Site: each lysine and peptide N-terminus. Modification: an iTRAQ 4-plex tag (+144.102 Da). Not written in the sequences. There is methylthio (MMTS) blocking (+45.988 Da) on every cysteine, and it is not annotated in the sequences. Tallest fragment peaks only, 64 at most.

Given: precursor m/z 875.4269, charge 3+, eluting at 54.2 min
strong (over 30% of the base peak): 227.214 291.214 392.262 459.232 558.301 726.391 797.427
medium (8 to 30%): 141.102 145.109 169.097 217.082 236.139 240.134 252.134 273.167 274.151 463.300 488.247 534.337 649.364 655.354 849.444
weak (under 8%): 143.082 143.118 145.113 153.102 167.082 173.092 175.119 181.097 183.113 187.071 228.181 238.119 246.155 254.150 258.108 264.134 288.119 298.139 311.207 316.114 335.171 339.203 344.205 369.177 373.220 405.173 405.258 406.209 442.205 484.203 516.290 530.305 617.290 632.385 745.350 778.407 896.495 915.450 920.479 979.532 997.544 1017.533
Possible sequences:
* QADVPAAVTDAAATT[Phospho]PAAEDAATK, probability 0.75
* QADVPAAVTDAAAT[Phospho]TPAAEDAATK, probability 0.20
Species: Mus musculus
Neutral mass: 2623.259 Da
Annotated peaks (top candidate): b(3) = 459.232, b(4) = 558.301, b(7) = 797.427, b(6) = 726.391, y(1) = 291.214, y(2) = 392.262, y(4) = 534.337, PAA internal = 240.134, b(5) = 655.354, PA internal = 169.097, whole tag = 145.109, y(3) = 463.300, y(5) = 649.364, b(1) = 273.167, TD internal = 217.082, PA-CO internal = 141.102, y(7) = 849.444, b(8) = 896.495, a(4) = 530.305, y(9) = 1017.533, TDA internal = 288.119, y(6) = 778.407, PAAE internal = 369.177, b(2) = 344.205, b(3)-NH3 = 442.205, AA internal = 143.082, b(9)-H2O = 979.532, b(9) = 997.544, DAA internal = 258.108, AED internal = 316.114, AD internal = 187.071, y(8) = 920.479, AT internal = 173.092, PAAED internal = 484.203, VPAA internal = 339.203

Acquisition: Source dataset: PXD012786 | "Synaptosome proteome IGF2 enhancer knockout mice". Sample species: Mus musculus. Striatal synaptosomes isolated by sucrose gradient, run briefly into SDS-PAGE, in-gel trypsin digestion, iTRAQ 4-plex labelling, high-pH reverse-phase fractionation (8 fractions), nano-LC-MS/MS on Q Exactive HF-X, data-dependent acquisition. Recorded for this sample: strain: 129S1 background; material: striatal synaptosomes; itraq channels: wild type and Igf2 enhancer knockout striatum pools. Proteins were cut into peptides with trypsin.